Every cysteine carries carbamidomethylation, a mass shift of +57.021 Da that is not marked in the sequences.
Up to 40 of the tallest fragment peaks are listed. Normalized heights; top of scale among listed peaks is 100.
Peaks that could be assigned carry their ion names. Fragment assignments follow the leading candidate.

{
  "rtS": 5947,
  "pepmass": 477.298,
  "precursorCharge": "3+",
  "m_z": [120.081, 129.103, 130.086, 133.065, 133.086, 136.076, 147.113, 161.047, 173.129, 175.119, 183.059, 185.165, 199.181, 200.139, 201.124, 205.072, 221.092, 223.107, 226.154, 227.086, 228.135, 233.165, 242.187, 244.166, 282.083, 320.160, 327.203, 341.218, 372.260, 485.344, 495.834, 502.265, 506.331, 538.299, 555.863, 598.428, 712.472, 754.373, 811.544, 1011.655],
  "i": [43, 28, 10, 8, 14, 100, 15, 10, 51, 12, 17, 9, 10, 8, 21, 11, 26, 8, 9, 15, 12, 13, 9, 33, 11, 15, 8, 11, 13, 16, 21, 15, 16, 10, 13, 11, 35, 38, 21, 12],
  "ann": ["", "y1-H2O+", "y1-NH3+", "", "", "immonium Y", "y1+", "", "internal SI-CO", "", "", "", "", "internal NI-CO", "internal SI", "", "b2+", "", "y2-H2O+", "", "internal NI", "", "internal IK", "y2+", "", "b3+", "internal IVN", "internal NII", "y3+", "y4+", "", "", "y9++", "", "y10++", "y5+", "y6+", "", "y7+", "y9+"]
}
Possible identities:
1. YGVVSIVNIIKPK (99%)
Modifications: none
Backbone bonds with an ion: 10 of 12
Protein's organism: Saccharomyces cerevisiae
Measured neutral mass: 1428.872 Da
Residues the ladder does not order: Y1-G2, S5-I6

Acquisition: Origin (species): Saccharomyces cerevisiae. Experimental condition: treatment: anti-FLAG pull-down (bait Xrn1-FLAG); extract: SDS-PAGE in-gel tryptic digest. The digesting enzyme was trypsin. Instrument and fragmentation method: Q Exactive, HCD.